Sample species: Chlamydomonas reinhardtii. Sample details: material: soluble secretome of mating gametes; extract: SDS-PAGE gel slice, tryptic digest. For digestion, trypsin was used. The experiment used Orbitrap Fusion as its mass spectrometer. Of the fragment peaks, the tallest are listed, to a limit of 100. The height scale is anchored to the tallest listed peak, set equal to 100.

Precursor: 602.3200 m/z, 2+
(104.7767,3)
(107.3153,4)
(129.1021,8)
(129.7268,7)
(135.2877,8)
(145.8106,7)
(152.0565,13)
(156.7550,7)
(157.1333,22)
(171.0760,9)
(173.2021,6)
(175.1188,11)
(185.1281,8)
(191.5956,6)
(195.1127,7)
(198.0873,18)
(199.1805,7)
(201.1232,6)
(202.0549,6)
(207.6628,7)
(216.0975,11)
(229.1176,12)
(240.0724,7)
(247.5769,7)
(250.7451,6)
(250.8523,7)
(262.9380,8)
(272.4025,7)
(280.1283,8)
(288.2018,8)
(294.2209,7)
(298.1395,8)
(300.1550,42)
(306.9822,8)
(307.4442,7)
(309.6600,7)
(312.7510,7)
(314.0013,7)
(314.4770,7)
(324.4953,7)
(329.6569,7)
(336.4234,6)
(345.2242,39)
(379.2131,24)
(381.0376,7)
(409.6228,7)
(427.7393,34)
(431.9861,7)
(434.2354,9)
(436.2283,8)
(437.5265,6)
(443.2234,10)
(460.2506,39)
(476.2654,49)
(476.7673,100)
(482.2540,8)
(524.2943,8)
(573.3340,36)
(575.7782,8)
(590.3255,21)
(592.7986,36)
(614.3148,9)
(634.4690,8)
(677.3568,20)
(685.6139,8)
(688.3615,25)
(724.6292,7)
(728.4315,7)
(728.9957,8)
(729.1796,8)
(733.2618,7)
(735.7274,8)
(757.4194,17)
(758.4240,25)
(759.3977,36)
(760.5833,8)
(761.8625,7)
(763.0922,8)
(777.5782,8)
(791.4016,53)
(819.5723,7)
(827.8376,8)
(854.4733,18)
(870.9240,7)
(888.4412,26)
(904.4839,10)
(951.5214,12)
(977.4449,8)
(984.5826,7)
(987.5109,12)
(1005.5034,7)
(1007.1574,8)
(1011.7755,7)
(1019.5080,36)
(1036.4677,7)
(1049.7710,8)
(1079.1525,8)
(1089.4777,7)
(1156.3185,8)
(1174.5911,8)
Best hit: ALDLNSGVSATR
P(correct): 0.99
Theoretical neutral mass: 1202.6255 Da
Mass error: -0.1 ppm
Cleavages seen: 7 of 11
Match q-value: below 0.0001
Protein: RNA-polymerase II-associated protein 3-like C-terminal domain-containing protein (CHLRE_12g556100v5, A0A2K3D5T6)
Location: 881-892
Protein's organism: Chlamydomonas reinhardtii
Annotation:
mz,ion
791.4016,y8
300.1550,b3
1019.5080,y10
157.1333,a2
590.3255,y6
677.3568,y7
175.1188,y1
904.4839,y9
434.2354,y4
614.3148,b6
185.1281,b2